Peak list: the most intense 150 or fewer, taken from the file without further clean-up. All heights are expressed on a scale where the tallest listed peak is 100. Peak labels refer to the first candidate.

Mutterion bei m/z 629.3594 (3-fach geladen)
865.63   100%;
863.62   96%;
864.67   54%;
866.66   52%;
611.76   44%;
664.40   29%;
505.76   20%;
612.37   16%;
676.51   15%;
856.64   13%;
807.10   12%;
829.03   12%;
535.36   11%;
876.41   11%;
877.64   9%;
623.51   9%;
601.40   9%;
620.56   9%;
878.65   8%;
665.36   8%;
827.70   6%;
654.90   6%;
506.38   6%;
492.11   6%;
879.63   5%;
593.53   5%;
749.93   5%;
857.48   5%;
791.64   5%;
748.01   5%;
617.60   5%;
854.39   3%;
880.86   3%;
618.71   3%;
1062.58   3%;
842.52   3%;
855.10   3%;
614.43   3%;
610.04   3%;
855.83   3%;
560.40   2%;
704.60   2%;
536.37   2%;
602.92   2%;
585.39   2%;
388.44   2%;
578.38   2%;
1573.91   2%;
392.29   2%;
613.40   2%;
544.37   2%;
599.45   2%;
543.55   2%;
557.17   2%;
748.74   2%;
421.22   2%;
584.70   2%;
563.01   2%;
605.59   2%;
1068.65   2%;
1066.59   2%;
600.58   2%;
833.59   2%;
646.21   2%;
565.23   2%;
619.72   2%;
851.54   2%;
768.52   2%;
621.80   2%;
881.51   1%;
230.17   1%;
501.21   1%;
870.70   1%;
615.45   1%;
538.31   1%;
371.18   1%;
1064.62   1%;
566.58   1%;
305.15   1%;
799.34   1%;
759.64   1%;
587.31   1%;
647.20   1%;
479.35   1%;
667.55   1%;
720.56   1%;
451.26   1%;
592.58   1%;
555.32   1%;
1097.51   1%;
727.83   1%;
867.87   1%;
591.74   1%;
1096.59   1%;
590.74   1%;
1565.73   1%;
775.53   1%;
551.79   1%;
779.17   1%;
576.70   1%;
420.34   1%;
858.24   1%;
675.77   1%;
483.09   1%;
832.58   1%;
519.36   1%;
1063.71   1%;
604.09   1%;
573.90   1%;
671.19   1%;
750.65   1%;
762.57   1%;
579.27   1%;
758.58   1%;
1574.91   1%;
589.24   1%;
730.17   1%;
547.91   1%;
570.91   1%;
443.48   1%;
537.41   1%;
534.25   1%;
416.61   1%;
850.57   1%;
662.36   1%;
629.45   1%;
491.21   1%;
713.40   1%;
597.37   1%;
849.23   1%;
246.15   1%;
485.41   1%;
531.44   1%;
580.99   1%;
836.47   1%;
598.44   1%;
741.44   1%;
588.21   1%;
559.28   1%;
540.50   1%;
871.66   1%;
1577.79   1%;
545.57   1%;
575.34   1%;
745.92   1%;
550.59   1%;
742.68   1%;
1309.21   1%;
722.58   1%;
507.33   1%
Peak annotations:
388.44 y3 +NVR
535.36 y4 +F
664.40 y5 +E
876.41 y7 +PD
654.90 y8(2+) +K[TMTpro]
704.60 y9(2+) +V
748.01 y10(2+) +S
392.29 b1 +[TMTpro]-S
578.38 b3 +SV
505.76 b4(2+) +K[TMTpro]
611.76 b6(2+) +PD
676.51 b7(2+) +E
749.93 b8(2+) +F
807.10 b9(2+) +N
856.64 b10(2+) +V
560.40 b3-H2O
602.92 b6-H2O(2+)
623.51 p-H2O(3+)
536.37 y4+i
579.27 b3+i
665.36 y5+i
Leading candidate: [TMTpro]-SSVK[TMTpro]PDEFNVR (very high, 99%)
Molecular formula: C71[13C]14H138N18[15N]4O25; Calculated mass: 1885.0555 Da; Precursor mass error: +0.5 ppm; Protein match: Kazachoc, isoform G (kcc, A0A0B4LGD3); Residues: 997-1007; Species: Drosophila melanogaster

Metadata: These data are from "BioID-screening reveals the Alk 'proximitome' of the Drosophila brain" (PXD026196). Sample origin: Drosophila melanogaster. Conditions of this sample: material: larval brain; extract: streptavidin pull-down of biotinylated proteins. Enzyme used for proteolysis: trypsin. Spectra from Orbitrap Fusion Lumos, fragmentation method CID. Fragments were measured at unit resolution, so match them within 0.5 m/z.